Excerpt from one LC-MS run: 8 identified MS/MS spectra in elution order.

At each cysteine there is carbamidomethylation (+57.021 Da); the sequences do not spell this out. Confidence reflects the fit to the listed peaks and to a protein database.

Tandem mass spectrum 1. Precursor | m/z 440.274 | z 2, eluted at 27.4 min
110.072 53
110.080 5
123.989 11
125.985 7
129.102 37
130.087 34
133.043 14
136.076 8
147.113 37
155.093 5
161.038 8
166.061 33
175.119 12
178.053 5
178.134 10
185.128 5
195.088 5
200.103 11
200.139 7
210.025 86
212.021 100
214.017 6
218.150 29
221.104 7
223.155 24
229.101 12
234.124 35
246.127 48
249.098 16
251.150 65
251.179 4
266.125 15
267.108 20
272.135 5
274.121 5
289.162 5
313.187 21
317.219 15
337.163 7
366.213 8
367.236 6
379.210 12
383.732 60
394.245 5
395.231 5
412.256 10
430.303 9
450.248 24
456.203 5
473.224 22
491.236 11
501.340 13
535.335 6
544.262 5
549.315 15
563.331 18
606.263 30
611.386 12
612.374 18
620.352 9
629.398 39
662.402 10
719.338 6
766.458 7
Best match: LHQALVAK (confidence 99%)
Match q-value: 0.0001 | Residues whose order the peaks leave open: none
Interpreted peaks: [(110.072, "imm H"), (129.102, "y_1-H2O"), (130.087, "y_1-NH3"), (147.113, "y_1"), (200.139, "y_2-H2O"), (218.150, "y_2"), (223.155, "a_2"), (251.150, "b_2"), (313.187, "int(QAL)"), (317.219, "y_3"), (337.163, "int(HQA)"), (379.210, "b_3"), (383.732, "y_7²⁺"), (412.256, "int(QALV)"), (430.303, "y_4"), (450.248, "b_4"), (501.340, "y_5"), (535.335, "a_5"), (563.331, "b_5"), (612.374, "y_6-NH3"), (629.398, "y_6"), (662.402, "b_6"), (766.458, "y_7")]

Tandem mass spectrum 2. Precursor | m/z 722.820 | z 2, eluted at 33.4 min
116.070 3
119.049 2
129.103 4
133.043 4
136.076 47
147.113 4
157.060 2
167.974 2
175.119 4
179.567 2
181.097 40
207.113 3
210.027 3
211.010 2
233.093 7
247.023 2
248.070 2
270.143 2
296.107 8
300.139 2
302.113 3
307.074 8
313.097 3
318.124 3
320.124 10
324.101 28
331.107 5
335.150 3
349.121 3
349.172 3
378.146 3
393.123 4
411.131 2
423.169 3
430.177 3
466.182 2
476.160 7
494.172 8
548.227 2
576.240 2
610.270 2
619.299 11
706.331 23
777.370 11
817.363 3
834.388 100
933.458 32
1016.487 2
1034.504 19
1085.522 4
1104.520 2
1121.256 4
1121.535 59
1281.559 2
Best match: YCSTVGASGNLCR (confidence 99%)
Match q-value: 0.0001 | Residues whose order the peaks leave open: G9-L11
Interpreted peaks: [(133.043, "imm C(cam)"), (136.076, "imm Y"), (175.119, "y_1"), (248.070, "int(CS)"), (296.107, "a_2"), (318.124, "y_2-NH3"), (324.101, "b_2"), (331.107, "int(CST-H2O)"), (335.150, "y_2"), (349.121, "int(CST)"), (393.123, "b_3-H2O"), (411.131, "b_3"), (494.172, "b_4-H2O"), (619.299, "y_5"), (706.331, "y_6"), (777.370, "y_7"), (817.363, "y_8-NH3"), (834.388, "y_8"), (933.458, "y_9"), (1016.487, "y_10-H2O"), (1034.504, "y_10"), (1104.520, "y_11-NH3"), (1121.535, "y_11"), (1281.559, "y_12")]

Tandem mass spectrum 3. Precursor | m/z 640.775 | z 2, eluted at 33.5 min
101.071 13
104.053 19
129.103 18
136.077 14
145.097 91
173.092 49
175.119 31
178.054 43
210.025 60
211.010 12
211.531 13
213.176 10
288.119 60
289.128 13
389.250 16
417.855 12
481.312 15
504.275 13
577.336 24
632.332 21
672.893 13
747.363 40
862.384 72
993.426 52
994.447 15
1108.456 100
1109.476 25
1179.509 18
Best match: TADMDDQDTLR (confidence 99%)
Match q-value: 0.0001 | Residues whose order the peaks leave open: T9-L10
Interpreted peaks: [(101.071, "imm Q"), (104.053, "imm M"), (145.097, "a_2"), (173.092, "b_2"), (175.119, "y_1"), (288.119, "b_3"), (389.250, "y_3"), (504.275, "y_4"), (632.332, "y_5"), (747.363, "y_6"), (862.384, "y_7"), (993.426, "y_8"), (1108.456, "y_9"), (1179.509, "y_10")]

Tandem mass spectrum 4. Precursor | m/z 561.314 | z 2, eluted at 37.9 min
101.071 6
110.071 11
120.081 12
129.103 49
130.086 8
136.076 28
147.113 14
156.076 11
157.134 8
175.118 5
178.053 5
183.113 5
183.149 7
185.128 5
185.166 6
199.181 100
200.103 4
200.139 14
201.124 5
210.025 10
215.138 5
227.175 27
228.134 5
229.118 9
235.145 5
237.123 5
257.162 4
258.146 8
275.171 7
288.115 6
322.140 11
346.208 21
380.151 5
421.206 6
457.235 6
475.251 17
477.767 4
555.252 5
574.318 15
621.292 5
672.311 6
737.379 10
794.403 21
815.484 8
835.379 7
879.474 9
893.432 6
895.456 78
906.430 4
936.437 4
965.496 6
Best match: LITGYVEAQK (confidence 99%)
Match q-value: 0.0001 | Residues whose order the peaks leave open: none
Interpreted peaks: [(101.071, "imm Q"), (129.103, "y_1-H2O"), (130.086, "y_1-NH3"), (136.076, "imm Y"), (147.113, "y_1"), (199.181, "a_2"), (200.103, "int(AQ)"), (201.124, "int(VE-CO)"), (215.138, "int(IT)"), (227.175, "b_2"), (229.118, "int(VE)"), (257.162, "y_2-H2O"), (258.146, "y_2-NH3"), (275.171, "y_2"), (322.140, "int(TGY)"), (346.208, "y_3"), (421.206, "int(TGYV)"), (457.235, "y_4-H2O"), (475.251, "y_4"), (574.318, "y_5"), (737.379, "y_6"), (794.403, "y_7"), (895.456, "y_8")]

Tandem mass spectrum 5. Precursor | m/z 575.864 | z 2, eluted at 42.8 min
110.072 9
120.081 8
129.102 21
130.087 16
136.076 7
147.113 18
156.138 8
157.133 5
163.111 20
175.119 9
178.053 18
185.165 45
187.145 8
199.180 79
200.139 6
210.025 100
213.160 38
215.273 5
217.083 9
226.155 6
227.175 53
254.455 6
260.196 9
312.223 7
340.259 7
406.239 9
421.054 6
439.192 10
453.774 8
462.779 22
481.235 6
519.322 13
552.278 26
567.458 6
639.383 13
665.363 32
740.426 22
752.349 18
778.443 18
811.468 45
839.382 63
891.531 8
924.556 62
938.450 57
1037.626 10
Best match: LLLATHELLK (confidence 99%)
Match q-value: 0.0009 | Residues whose order the peaks leave open: H6-E7
Interpreted peaks: [(110.072, "imm H"), (129.102, "y_1-H2O"), (130.087, "y_1-NH3"), (147.113, "y_1"), (199.180, "a_2"), (227.175, "b_2"), (260.196, "y_2"), (340.259, "b_3"), (406.239, "y_7²⁺"), (439.192, "int(ATHE)"), (453.774, "y_8-H2O²⁺"), (462.779, "y_8²⁺"), (519.322, "y_9²⁺"), (639.383, "y_5"), (740.426, "y_6"), (778.443, "b_7"), (811.468, "y_7"), (891.531, "b_8"), (924.556, "y_8"), (1037.626, "y_9")]

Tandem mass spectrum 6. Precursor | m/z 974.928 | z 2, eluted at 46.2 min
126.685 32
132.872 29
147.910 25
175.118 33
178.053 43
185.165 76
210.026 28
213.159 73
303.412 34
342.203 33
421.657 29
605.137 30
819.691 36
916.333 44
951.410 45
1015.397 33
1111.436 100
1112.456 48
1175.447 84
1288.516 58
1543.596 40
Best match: VLESTMICVDNSDYM(ox)R (confidence 90%)
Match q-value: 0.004 | Residues whose order the peaks leave open: V1-L2, S4-M6, D10-M15
Interpreted peaks: [(175.118, "y_1"), (185.165, "a_2"), (213.159, "b_2"), (342.203, "b_3"), (916.333, "y_7"), (951.410, "y_8-CH4SO"), (1015.397, "y_8"), (1111.436, "y_9-CH4SO"), (1175.447, "y_9"), (1288.516, "y_10")]

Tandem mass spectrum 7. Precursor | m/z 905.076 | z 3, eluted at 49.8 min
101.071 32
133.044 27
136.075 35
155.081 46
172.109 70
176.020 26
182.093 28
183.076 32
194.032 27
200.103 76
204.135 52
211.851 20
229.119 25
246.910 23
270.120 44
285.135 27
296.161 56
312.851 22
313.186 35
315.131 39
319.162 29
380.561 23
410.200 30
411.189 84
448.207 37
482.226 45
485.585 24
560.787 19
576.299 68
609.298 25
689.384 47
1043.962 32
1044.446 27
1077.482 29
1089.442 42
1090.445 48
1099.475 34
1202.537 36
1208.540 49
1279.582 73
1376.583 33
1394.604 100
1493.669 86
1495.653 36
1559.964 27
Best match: QALDAQDYDSIVDACTEEIKEDGK (confidence 99%)
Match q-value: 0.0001 | Residues whose order the peaks leave open: Q1-A2, D4-Q6, D7-I11, C15-E18, G23-K24
Interpreted peaks: [(101.071, "a_1"), (133.044, "imm C(cam)"), (136.075, "imm Y"), (172.109, "a_2"), (182.093, "b_2-H2O"), (183.076, "b_2-NH3"), (200.103, "b_2"), (204.135, "y_2"), (229.119, "int(LD)"), (296.161, "b_3-NH3"), (313.186, "b_3"), (315.131, "int(DAQ)"), (319.162, "y_3"), (410.200, "b_4-H2O"), (411.189, "b_4-NH3"), (448.207, "y_4"), (482.226, "b_5-NH3"), (576.299, "y_5"), (609.298, "b_6-H2O"), (689.384, "y_6"), (1043.962, "y_18²⁺"), (1089.442, "b_10-H2O"), (1090.445, "b_10-NH3"), (1099.475, "y_19-NH3²⁺"), (1202.537, "b_11-H2O"), (1208.540, "y_10"), (1279.582, "y_11"), (1376.583, "y_12-H2O"), (1394.604, "y_12"), (1493.669, "y_13")]

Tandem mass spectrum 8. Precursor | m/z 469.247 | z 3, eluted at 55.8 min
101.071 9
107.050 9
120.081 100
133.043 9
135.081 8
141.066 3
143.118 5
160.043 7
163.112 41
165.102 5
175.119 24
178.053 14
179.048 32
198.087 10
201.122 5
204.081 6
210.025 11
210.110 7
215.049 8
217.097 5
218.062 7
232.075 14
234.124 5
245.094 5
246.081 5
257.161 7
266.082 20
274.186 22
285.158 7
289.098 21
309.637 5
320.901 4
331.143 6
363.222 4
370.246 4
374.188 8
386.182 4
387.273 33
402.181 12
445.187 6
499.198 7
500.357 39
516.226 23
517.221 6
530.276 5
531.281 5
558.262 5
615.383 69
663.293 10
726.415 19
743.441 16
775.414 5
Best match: ACGLNFQDLIVR (confidence 99%)
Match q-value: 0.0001 | Residues whose order the peaks leave open: A1-C2
Interpreted peaks: [(101.071, "imm Q"), (120.081, "imm F"), (133.043, "imm C(cam)"), (175.119, "y_1"), (204.081, "a_2"), (218.062, "int(CG)"), (232.075, "b_2"), (257.161, "y_2-NH3"), (274.186, "y_2"), (285.158, "int(GLN)"), (289.098, "b_3"), (331.143, "int(CGL)"), (363.222, "y_6-H2O²⁺"), (370.246, "y_3-NH3"), (374.188, "a_4"), (387.273, "y_3"), (402.181, "b_4"), (445.187, "int(CGLN)"), (499.198, "b_5-NH3"), (500.357, "y_4"), (516.226, "b_5"), (615.383, "y_5"), (663.293, "b_6"), (726.415, "y_6-NH3"), (743.441, "y_6")]

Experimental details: Protease for the digest: trypsin. Run on Q Exactive, fragmented with HCD.